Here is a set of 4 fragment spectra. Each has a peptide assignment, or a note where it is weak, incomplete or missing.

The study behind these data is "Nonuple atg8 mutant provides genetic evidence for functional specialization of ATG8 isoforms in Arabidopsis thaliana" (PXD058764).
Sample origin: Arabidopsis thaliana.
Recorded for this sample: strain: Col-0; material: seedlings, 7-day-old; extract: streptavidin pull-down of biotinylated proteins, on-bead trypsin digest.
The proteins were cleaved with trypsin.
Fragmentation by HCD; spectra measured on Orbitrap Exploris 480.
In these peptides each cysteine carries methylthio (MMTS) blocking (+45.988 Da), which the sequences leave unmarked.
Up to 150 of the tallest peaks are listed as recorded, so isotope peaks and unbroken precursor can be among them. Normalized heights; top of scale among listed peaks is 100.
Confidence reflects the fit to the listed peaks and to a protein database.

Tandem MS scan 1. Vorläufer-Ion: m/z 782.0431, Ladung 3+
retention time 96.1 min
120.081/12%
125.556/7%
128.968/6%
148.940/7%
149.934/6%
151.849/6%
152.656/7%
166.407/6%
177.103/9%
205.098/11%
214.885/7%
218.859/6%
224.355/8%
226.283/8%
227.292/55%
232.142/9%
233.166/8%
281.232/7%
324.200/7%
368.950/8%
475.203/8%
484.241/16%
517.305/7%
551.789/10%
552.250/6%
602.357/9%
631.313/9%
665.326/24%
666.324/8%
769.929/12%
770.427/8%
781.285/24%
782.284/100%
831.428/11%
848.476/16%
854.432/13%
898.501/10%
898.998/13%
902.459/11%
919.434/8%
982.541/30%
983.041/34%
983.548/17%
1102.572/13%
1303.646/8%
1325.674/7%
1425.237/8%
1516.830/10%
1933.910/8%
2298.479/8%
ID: EVHDAIVSSM(+15.99)QDLATVFSSYK as its M+1 isotope, fairly confident
Identified fragments: y4 = 484.241; y5 = 631.313; y7 = 831.428; y8 = 902.459; b5 = 552.250; b6 = 665.326; imm F = 120.081; b6 isotope = 666.324

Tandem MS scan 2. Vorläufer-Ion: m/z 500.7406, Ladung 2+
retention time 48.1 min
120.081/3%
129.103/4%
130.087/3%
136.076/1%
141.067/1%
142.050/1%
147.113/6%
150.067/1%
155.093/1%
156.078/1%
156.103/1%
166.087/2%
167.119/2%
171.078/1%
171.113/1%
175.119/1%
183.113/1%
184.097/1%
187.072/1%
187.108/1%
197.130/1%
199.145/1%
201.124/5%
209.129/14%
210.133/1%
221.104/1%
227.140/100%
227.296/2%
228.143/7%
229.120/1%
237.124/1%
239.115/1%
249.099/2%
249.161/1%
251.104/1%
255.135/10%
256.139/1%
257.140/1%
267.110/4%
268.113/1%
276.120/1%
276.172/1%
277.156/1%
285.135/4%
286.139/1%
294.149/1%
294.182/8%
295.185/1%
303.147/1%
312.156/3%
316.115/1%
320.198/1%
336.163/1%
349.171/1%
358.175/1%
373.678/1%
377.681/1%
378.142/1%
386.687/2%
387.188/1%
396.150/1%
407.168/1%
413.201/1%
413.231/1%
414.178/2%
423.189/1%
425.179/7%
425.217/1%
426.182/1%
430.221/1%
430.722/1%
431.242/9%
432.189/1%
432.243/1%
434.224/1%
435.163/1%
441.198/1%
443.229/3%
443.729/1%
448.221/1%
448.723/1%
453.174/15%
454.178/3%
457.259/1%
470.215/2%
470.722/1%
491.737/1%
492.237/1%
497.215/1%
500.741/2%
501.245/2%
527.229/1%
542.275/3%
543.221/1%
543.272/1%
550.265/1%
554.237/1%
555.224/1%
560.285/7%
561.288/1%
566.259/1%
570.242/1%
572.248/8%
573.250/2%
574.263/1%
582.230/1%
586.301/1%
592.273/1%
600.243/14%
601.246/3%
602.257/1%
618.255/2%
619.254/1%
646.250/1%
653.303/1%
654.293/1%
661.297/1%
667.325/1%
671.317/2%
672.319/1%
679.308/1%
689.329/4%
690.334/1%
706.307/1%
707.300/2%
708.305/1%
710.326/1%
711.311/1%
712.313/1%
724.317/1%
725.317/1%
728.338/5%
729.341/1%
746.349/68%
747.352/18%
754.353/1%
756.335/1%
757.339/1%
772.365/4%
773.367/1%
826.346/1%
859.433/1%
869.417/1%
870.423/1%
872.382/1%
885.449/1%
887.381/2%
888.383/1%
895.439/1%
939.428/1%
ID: (+26.02)-DLGEEHFK, fairly confident
Identified fragments: y1 = 147.113; y2 = 294.182; y3 = 431.242; y4 = 560.285; y5 = 689.329; y6 = 746.349; y6^2 = 373.678; y7 = 859.433; y7^2 = 430.221; b1 = 142.050; b2 = 255.135; b3 = 312.156; b4 = 441.198; b5 = 570.242; b6 = 707.300; y1-H2O = 129.103; y1-NH3 = 130.087; y2-H2O = 276.172; y2-NH3 = 277.156; y3-H2O = 413.231; y4-H2O = 542.275; y5-H2O = 671.317; y5-H2O^2 = 336.163; y6-H2O = 728.338; b2-H2O = 237.124; b3-H2O = 294.149; b4-H2O = 423.189; a2 = 227.140; a4 = 413.201; a6 = 679.308; precursor-H2O^2 = 491.737; precursor^2 = 500.741; int(LG) = 171.113; int(GE) = 187.072; int(EH-CO) = 239.115; int(EH-H2O) = 249.099; int(HF-CO) = 257.140; int(EH) = 267.110; int(HF) = 285.135; int(GEE) = 316.115; int(EEH-H2O) = 378.142; int(EEH) = 396.150; int(EHF) = 414.178; int(GEEH) = 453.174; int(EEHF) = 543.221; imm F = 120.081; a2 isotope = 228.143; b2 isotope = 256.139; int(EH) isotope = 268.113; int(HF) isotope = 286.139; y2 isotope = 295.185; y7^2 isotope = 430.722; y3 isotope = 432.243; int(GEEH) isotope = 454.178; precursor-H2O^2 isotope = 492.237; precursor^2 isotope = 501.245; y4 isotope = 561.288; y5-H2O isotope = 672.319; y5 isotope = 690.334; b6 isotope = 708.305; y6-H2O isotope = 729.341; y6 isotope = 747.352

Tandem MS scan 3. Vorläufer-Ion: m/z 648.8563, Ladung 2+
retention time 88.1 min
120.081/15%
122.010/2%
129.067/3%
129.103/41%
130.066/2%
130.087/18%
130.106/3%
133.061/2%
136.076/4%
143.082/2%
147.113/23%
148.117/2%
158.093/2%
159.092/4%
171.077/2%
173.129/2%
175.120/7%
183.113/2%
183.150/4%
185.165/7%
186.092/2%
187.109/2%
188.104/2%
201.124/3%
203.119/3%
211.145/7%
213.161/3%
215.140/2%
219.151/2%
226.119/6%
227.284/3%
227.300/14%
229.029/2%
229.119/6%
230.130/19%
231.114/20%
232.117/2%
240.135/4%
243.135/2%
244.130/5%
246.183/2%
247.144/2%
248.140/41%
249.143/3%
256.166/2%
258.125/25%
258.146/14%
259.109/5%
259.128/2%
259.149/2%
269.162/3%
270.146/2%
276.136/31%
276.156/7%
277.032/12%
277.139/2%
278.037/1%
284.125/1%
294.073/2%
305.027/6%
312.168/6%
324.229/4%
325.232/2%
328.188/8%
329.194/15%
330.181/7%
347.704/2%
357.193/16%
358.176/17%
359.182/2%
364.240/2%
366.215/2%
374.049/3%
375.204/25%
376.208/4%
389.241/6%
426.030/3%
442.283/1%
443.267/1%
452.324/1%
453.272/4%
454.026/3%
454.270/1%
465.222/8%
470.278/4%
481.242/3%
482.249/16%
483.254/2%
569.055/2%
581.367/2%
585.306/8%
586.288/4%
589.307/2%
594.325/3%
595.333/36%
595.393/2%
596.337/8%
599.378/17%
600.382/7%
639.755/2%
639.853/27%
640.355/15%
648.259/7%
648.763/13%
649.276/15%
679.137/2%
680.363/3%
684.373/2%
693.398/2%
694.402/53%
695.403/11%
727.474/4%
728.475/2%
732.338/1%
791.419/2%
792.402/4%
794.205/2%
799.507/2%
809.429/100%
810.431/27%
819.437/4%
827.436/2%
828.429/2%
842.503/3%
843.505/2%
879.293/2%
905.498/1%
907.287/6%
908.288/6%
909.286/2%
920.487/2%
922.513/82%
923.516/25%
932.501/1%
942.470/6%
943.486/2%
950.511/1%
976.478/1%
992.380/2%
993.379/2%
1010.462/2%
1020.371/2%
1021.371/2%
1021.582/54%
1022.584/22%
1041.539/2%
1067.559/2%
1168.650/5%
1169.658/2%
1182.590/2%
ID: QFVIDVLH(+15.99)PGR, leaning
Identified fragments: y1 = 175.120; y3 = 329.194; y4 = 482.249; y5 = 595.333; y6 = 694.402; y6^2 = 347.704; y7 = 809.429; y8 = 922.513; y9 = 1021.582; y10 = 1168.650; b2 = 276.136; b3 = 375.204; y1-NH3 = 158.093; y3-NH3 = 312.168; y4-NH3 = 465.222; y7-H2O = 791.419; y7-NH3 = 792.402; b2-H2O = 258.125; b2-NH3 = 259.109; b3-H2O = 357.193; b3-NH3 = 358.176; b4-H2O = 470.278; b5-H2O = 585.306; b5-NH3 = 586.288; b6-H2O = 684.373; b8-H2O = 950.511; a2 = 248.140; precursor-H2O^2 = 639.853; int(VI-CO) = 185.165; int(ID-CO) = 201.124; int(VI) = 213.161; int(FV-CO) = 219.151; int(ID) = 229.119; int(FV) = 247.144; int(VID) = 328.188; int(VLH(+15.99)) = 366.215; int(DVLH(+15.99)) = 481.242; imm F = 120.081; a2 isotope = 249.143; b2-H2O isotope = 259.128; b2 isotope = 277.139; b3-NH3 isotope = 359.182; b3 isotope = 376.208; y4 isotope = 483.254; y5 isotope = 596.337; precursor-H2O^2 isotope = 640.355; y6 isotope = 695.403; y7 isotope = 810.431; y8 isotope = 923.516; y9 isotope = 1022.584; y10 isotope = 1169.658

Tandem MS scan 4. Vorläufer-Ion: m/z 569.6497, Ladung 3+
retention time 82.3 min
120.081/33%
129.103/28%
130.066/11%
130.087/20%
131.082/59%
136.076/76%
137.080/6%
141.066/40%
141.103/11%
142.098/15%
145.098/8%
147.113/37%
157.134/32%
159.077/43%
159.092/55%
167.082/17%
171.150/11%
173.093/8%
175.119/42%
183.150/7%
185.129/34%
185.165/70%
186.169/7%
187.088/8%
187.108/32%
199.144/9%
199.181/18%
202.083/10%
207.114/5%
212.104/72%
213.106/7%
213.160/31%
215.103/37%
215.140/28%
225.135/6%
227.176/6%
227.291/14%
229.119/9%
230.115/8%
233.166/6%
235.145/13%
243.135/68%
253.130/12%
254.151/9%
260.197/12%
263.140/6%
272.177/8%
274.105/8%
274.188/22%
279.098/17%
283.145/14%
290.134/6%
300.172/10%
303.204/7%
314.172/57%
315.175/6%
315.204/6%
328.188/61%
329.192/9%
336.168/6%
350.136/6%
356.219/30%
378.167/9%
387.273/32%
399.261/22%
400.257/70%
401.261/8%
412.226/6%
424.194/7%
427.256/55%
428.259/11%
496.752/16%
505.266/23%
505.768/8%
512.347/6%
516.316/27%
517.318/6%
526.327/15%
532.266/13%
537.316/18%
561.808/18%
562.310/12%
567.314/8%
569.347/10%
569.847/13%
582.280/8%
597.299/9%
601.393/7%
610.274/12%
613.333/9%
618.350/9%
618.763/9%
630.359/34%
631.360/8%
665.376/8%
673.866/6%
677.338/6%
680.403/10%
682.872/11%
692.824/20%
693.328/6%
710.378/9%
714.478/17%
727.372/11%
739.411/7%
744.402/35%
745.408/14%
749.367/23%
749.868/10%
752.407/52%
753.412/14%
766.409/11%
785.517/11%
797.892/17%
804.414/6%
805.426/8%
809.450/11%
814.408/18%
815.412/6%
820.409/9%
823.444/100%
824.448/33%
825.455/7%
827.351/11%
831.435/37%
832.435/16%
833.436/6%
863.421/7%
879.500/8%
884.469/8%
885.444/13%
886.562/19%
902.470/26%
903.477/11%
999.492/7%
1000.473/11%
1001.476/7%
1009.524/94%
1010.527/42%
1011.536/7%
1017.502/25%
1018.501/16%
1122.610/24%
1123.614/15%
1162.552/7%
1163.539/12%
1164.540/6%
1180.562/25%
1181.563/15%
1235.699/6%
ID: GTALELLWASQHPGVK, fairly confident
Peptide ends: one end was not made by the enzyme
Identified fragments: y1 = 147.113; y3 = 303.204; y4 = 400.257; y5 = 537.316; y6 = 665.376; y7 = 752.407; y8 = 823.444; y8^2 = 412.226; y9 = 1009.524; y9^2 = 505.266; y10 = 1122.610; y10^2 = 561.808; y11 = 1235.699; y11^2 = 618.350; y12^2 = 682.872; y13^2 = 739.411; b2 = 159.077; b3 = 230.115; y1-H2O = 129.103; y1-NH3 = 130.087; y9-NH3^2 = 496.752; y12-H2O^2 = 673.866; b2-H2O = 141.066; b3-H2O = 212.104; b6-H2O = 567.314; b7-H2O = 680.403; a2 = 131.082; int(PGV) = 254.151; int(ALE) = 314.172; int(LEL) = 356.219; int(ASQH) = 424.194; int(ALEL) = 427.256; imm W = 159.092; b3-H2O isotope = 213.106; int(ALE) isotope = 315.175; y4 isotope = 401.261; int(ALEL) isotope = 428.259; y9^2 isotope = 505.768; y10^2 isotope = 562.310; y7 isotope = 753.412; y8 isotope = 824.448; y8 2nd isotope = 825.455; y9 isotope = 1010.527; y9 2nd isotope = 1011.536; y10 isotope = 1123.614